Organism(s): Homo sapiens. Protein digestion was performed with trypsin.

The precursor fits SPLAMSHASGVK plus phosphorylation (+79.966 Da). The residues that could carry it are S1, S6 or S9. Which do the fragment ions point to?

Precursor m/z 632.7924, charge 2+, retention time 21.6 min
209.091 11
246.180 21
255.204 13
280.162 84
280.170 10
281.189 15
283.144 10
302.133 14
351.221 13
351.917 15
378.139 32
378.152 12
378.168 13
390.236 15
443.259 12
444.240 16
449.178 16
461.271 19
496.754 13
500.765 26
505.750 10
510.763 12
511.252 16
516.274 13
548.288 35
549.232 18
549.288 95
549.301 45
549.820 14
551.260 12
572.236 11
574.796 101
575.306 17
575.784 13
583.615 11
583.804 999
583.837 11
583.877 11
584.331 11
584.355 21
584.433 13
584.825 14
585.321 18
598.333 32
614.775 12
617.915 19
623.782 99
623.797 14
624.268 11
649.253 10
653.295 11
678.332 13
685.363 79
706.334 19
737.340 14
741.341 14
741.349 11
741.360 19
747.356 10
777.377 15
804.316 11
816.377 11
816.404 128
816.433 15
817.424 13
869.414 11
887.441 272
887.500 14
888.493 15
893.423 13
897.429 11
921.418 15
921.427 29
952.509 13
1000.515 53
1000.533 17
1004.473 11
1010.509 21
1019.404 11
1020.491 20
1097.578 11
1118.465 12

The peptide is S[Phospho]PLAMSHASGVK; the site is S1. S1, not S6, is consistent with y11(2+) at 549.288, y8 at 816.404 and y9 at 887.441. There is a fit between y11(2+) at 549.288, y8 at 816.404 and y9 at 887.441 and S1, and none between y11(2+) at 549.288, y8 at 816.404 and y9 at 887.441 and S9.

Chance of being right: 99%
Peak labels:
  246.180 y2
  390.236 y4
  461.271 y5
  598.333 y6
  685.363 y7
  816.404 y8
  887.441 y9
  1000.533 y10
  500.765 y10(2+)
  1097.578 y11
  549.288 y11(2+)
  378.139 b3
  449.178 b4
  804.316 b7
  1019.404 b10
  1118.465 b11
  443.259 y5-H2O
  444.240 y5-NH3
  869.414 y9-H2O
  280.162 b3-H3PO4
  649.253 b6-H2O
  706.334 b7-H3PO4
  777.377 b8-H3PO4
  921.427 b10-H3PO4
  1020.491 b11-H3PO4
  583.804 prec-H3PO4(2+)
  623.782 prec-H2O(2+)
  624.268 prec-NH3(2+)